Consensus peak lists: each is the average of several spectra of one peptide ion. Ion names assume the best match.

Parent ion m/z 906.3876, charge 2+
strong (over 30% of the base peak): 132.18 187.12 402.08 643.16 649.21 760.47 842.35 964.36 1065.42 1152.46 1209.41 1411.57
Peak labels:
  402.08 b3
  643.16 b6-NH3
  649.21 y6
  964.36 y9
  1065.42 y10
  1152.46 y11
  1209.41 y12
Best match: SWQSNGSTVSEGN[Deamidated]ENSK (55%) / SWQSNGSTVSEGNEN[Deamidated]SK (35%)
The doubt is over which residue is modified.

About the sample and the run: Biological source: Zea mays. Acquired with HCD fragmentation. MS2 resolution: low (0.5 m/z tolerance).